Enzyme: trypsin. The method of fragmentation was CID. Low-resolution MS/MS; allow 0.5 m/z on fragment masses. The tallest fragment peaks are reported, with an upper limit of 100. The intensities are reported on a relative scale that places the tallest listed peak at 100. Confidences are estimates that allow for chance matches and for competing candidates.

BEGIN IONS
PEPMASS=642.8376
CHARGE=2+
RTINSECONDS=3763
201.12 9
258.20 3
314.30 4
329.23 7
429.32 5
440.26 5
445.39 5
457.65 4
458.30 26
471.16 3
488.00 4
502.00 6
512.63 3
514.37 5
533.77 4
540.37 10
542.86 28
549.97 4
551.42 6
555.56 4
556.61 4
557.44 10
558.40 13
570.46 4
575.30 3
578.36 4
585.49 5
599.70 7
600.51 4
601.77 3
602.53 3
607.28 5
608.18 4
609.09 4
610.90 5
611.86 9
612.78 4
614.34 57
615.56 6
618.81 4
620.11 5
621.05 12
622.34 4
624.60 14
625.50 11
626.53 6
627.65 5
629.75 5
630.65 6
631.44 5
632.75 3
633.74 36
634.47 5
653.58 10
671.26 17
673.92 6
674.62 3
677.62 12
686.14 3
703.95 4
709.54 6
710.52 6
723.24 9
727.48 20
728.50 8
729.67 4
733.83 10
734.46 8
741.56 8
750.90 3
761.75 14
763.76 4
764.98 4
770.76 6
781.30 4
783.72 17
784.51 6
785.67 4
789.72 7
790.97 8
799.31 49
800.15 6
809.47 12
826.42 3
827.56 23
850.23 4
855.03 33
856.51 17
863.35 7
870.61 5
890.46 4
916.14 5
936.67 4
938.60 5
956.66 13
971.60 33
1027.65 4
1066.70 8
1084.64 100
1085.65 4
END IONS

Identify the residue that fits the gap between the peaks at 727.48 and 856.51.
The observed gap, 129.03, agrees with the residue mass of glutamate (E), 129.04.

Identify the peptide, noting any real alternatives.
AELDELEPQLK (near certain)

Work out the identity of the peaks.
1084.64 (y9), 614.34 (y5), 633.74 (precursor-H2O++), 971.60 (y8), 542.86 (y9++), 727.48 (y6), 671.26 (b6), 856.51 (y7), 558.40 (b5), 540.37 (b5-H2O), 201.12 (b2), 1066.70 (y9-H2O), 728.50 (y6 isotope), 709.54 (y6-H2O), 429.32 (b4), 314.30 (b3), 1085.65 (y9 isotope)

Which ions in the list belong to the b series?
b2, b3, b4, b5 and b6.